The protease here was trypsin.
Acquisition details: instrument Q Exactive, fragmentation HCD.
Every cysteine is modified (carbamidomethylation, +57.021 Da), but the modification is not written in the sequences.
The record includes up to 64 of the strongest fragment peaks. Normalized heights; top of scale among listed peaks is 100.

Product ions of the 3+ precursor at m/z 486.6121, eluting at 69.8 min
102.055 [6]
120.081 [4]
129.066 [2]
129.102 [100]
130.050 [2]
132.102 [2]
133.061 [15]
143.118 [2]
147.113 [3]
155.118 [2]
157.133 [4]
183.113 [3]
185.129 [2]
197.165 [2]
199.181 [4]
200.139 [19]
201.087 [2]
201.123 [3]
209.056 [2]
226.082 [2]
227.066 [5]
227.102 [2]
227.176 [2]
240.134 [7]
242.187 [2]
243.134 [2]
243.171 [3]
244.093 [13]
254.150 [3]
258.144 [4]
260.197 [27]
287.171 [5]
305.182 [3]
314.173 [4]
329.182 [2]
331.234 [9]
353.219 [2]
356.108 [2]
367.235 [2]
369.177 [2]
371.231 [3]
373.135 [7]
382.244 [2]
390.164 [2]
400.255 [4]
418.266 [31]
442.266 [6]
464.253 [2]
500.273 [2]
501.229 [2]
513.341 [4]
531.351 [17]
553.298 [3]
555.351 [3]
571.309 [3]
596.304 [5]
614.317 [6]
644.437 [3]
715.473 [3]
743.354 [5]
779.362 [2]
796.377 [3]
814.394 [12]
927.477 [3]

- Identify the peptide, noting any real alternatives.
  DQEKLEALLSAKL - very strong

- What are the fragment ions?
  132.102	y1+
260.197	y2+
331.234	y3+
418.266	y4+
531.351	y5+
644.437	y6+
715.473	y7+
244.093	b2+
373.135	b3+
501.229	b4+
614.317	b5+
743.354	b6+
814.394	b7+
927.477	b8+
242.187	y2-H2O+
243.171	y2-NH3+
400.255	y4-H2O+
201.123	y4-NH3++
513.341	y5-H2O+
226.082	b2-H2O+
227.066	b2-NH3+
356.108	b3-NH3+
596.304	b5-H2O+
796.377	b7-H2O+
157.133	int AL-CO
185.129	int AL
199.181	int LL-CO
200.139	int AK
201.087	int EA
227.176	int LL
240.134	int EK-H2O
243.134	int LE
258.144	int EK
287.171	int SAK
314.173	int LEA
353.219	int EKL-H2O
371.231	int EKL
442.266	int KLEA
500.273	int EKLE
102.055	immonium E

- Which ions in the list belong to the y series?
  y1, y2, y3, y4, y5, y6 and y7.

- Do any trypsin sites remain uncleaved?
  The enzyme failed to cut after K4 and K12, giving a count of 2.

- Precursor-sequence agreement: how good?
  By calculation the m/z is 486.6118, which means an error of +0.5 ppm.

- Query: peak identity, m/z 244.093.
  m/z 244.093 corresponds to b2+, i.e. the first 2 residues (DQ), charge 1+.